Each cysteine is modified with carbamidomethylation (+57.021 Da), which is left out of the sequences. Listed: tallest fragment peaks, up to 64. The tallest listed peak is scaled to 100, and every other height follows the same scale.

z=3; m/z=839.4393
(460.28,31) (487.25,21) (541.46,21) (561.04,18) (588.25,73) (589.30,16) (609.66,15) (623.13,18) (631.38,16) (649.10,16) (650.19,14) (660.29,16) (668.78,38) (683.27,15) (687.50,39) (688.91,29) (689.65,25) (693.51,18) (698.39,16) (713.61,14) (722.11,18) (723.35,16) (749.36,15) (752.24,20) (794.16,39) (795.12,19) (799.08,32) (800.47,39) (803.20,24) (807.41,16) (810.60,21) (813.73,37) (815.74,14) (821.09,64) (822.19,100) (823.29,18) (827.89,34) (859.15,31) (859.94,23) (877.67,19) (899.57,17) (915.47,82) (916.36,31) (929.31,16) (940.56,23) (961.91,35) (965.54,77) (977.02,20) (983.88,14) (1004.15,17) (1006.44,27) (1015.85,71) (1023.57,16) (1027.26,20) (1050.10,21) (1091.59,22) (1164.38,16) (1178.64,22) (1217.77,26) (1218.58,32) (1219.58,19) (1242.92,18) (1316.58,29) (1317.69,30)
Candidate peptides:
#1 FTSQIGENVQIVGDDLLVTNPTR: 90%
Modifications: none
Elemental formula: C109H178N30O38
Calculated mass: 2515.2918 Da
Matched intensity: 29%
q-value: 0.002
Source protein: phosphopyruvate hydratase (KP509_03G018000, A0A8T2V0M1)
Position in protein: 315-337
Residues whose order the peaks leave open: F1-Q4, I5-E7, N8-I11, G13-L16, N20-R23
Peak annotations:
| m/z | ion |
|---|---|
| 487.25 | y_4 |
| 588.25 | y_5 |
| 589.30 | y_5 13C |
| 609.66 | b_11²⁺ |
| 687.50 | y_6 or b_13²⁺ |
| 800.47 | y_7 |
| 859.15 | b_16²⁺ |
| 877.67 | y_16²⁺ |
| 915.47 | b_17²⁺ |
| 1015.85 | b_19²⁺ |
| 1027.26 | y_19²⁺ |
| 1217.77 | b_11 |
| 1316.58 | b_12 |
| 1317.69 | b_12 13C |

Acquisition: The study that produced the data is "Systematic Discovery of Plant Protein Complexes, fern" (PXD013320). Species sampled: Ceratopteris richardii. Sample conditions: run type: fraction series; material: frond extract; extract: native extract, size exclusion chromatography. Proteolytic enzyme: trypsin. Note that the instrument was Orbitrap Fusion. Expect fragment mass errors of up to 0.5 m/z.